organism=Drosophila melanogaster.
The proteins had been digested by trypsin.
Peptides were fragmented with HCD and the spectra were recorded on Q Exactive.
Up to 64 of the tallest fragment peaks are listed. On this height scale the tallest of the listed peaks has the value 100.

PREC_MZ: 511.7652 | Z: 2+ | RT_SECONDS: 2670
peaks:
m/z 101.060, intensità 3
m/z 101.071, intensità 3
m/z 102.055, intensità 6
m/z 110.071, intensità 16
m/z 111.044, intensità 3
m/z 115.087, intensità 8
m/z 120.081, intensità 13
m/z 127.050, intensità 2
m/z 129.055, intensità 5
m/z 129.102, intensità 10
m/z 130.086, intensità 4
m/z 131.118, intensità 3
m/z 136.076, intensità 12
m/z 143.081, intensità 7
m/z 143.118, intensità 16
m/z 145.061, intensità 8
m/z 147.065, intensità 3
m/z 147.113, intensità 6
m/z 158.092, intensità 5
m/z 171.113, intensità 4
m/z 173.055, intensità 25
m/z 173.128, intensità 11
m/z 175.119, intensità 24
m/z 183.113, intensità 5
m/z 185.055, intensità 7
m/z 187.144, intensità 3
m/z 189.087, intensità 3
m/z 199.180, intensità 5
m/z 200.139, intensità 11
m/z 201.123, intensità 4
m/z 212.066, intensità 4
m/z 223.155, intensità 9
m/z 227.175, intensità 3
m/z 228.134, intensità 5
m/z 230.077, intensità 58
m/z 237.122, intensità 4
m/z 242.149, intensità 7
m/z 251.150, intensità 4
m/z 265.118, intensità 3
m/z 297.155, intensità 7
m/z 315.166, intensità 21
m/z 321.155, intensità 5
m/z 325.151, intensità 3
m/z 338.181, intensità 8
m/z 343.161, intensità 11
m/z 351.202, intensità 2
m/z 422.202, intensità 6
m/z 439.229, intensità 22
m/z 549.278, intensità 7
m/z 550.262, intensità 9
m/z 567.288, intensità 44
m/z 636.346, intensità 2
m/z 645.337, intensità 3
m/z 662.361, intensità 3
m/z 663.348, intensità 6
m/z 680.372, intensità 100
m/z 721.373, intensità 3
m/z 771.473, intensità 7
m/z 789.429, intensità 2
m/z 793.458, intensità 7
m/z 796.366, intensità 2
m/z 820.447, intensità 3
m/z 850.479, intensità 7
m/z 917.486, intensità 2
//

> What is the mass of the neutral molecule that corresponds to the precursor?
That works out to 1021.516 Da: (m/z − 1.00728) × 2.

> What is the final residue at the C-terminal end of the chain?
Arginine, written R.

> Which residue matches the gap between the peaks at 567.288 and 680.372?
Taking the difference yields 113.084, in agreement with leucine or isoleucine (L/I), residue mass 113.084.

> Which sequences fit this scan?
DGGILQTYR (very high, 99%)

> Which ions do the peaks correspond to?
y1 = 175.119, y2 = 338.181, y3 = 439.229, y4 = 567.288, y5 = 680.372, y6 = 793.458, y7 = 850.479, b2 = 173.055, b3 = 230.077, b4 = 343.161, y1-NH3 = 158.092, y2-NH3 = 321.155, y3-NH3 = 422.202, y4-H2O = 549.278, y4-NH3 = 550.262, y5-H2O = 662.361, y5-NH3 = 663.348, b3-H2O = 212.066, b4-H2O = 325.151, a2 = 145.061, a4 = 315.166, int GI-CO = 143.118, int GI = 171.113, int IL-CO = 199.180, int IL = 227.175, int GGI = 228.134, int TY-CO = 237.122, int LQ = 242.149, int TY = 265.118, Q immonium = 101.071, Y immonium = 136.076

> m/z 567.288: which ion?
m/z 567.288 = y4; the last 4 residues (QTYR), charge 1+.